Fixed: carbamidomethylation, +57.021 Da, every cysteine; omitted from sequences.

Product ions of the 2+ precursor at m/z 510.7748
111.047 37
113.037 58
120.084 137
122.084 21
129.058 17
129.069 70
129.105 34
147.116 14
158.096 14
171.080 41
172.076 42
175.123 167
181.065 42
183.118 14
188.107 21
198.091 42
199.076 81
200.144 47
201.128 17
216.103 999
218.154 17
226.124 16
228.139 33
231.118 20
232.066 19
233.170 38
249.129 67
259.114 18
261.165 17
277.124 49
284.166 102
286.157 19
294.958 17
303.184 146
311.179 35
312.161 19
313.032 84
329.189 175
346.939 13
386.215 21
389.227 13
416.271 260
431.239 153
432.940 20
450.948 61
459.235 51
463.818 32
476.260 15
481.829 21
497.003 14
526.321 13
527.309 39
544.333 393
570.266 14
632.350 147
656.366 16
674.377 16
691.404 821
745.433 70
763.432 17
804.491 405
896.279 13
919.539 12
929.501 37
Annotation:
immonium F 120.084
b3-NH3 312.161
Peptide: TNIFQ(+0.98)IQR
Confidence: possible, 50%
Also possible: none in contention

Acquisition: Sample species: Homo sapiens. The enzyme used for digestion was trypsin. Fragmentation | HCD.